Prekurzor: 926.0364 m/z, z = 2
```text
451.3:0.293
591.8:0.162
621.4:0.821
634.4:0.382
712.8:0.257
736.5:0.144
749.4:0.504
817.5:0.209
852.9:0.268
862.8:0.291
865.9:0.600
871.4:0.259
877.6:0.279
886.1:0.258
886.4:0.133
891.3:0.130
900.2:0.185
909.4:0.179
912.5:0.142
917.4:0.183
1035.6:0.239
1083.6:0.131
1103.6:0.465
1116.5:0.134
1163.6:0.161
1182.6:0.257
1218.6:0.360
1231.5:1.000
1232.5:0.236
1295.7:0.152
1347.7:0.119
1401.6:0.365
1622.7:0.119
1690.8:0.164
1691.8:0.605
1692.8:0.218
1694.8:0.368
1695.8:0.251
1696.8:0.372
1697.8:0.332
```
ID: [TMTpro]-AELAGAPAAELPALPR
Certainty: 55%
Next best: [TMTpro]-LAEEAGAPTGTPK[TMTpro] as its M+1 isotope (5%)
Labelled peaks, taking the likeliest candidate: b6 817.5 | a7 886.4

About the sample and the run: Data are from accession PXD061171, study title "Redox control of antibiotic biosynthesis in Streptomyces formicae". The sample analysed here came from Streptomyces formicae. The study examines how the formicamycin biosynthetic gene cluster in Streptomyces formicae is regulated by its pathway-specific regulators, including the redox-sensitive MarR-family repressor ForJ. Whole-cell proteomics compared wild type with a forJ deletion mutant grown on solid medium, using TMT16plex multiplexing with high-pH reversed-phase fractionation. The peptides come from proteins digested with trypsin. Run on Orbitrap Eclipse, fragmented with CID. MS2 resolution: low (0.5 m/z tolerance).